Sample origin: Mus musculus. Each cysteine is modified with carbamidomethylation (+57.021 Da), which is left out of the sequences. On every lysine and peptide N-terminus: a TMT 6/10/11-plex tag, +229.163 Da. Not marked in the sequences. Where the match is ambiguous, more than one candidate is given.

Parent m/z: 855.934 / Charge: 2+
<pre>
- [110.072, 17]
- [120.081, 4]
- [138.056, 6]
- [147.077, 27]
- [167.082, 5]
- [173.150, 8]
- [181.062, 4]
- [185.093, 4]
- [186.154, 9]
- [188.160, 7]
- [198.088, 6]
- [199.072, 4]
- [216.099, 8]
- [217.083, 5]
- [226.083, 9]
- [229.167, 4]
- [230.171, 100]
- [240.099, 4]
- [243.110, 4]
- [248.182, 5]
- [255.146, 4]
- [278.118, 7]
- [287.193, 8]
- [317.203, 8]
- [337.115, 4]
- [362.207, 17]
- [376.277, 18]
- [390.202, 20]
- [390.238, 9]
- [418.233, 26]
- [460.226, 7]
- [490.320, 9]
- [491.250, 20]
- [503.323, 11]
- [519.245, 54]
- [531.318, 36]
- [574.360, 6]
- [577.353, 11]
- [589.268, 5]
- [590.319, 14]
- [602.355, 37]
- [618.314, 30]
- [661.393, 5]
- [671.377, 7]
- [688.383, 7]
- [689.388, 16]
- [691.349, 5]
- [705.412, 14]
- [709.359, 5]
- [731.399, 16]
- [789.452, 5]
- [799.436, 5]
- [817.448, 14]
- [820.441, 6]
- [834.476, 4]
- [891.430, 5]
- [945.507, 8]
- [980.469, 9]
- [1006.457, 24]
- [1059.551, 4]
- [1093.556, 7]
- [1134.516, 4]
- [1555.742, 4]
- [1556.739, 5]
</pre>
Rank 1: CEVLCN[Deamidated]QSNK
Confidence in the match: near certain
Calculated monoisotopic mass: 1709.8482 Da | Share of listed intensity explained: 49% | Bonds covered: 9 of 9 | From protein: Transmembrane 9 superfamily member 4 (Tm9sf4, Q8BH24) | Position in protein: 100-109 | Taxon: Mus musculus | Order not fixed by the main ion series: none
Peak labels:
<pre>
- [110.072, 17] <?>
- [120.081, 4] <?>
- [138.056, 6] <?>
- [147.077, 27] <?>
- [167.082, 5] <?>
- [173.150, 8] <?>
- [181.062, 4] <?>
- [185.093, 4] <?>
- [186.154, 9] <?>
- [188.160, 7] <?>
- [198.088, 6] <?>
- [199.072, 4] <?>
- [216.099, 8] <?>
- [217.083, 5] <?>
- [226.083, 9] <?>
- [229.167, 4] <?>
- [230.171, 100] <intact tag>
- [240.099, 4] <?>
- [243.110, 4] <?>
- [248.182, 5] <?>
- [255.146, 4] <?>
- [278.118, 7] <?>
- [287.193, 8] <?>
- [317.203, 8] <?>
- [337.115, 4] <?>
- [362.207, 17] <a1>
- [376.277, 18] <y1>
- [390.202, 20] <b1>
- [390.238, 9] <?>
- [418.233, 26] <?>
- [460.226, 7] <?>
- [490.320, 9] <y2>
- [491.250, 20] <a2>
- [503.323, 11] <?>
- [519.245, 54] <b2>
- [531.318, 36] <?>
- [574.360, 6] <?>
- [577.353, 11] <y3>
- [589.268, 5] <?>
- [590.319, 14] <a3>
- [602.355, 37] <?>
- [618.314, 30] <b3>
- [661.393, 5] <?>
- [671.377, 7] <?>
- [688.383, 7] <y4-NH3>
- [689.388, 16] <?>
- [691.349, 5] <?>
- [705.412, 14] <y4>
- [709.359, 5] <?>
- [731.399, 16] <b4>
- [789.452, 5] <?>
- [799.436, 5] <?>
- [817.448, 14] <?>
- [820.441, 6] <y5>
- [834.476, 4] <?>
- [891.430, 5] <b5>
- [945.507, 8] <?>
- [980.469, 9] <y6>
- [1006.457, 24] <b6>
- [1059.551, 4] <?>
- [1093.556, 7] <y7>
- [1134.516, 4] <b7>
- [1555.742, 4] <?>
- [1556.739, 5] <?>
</pre>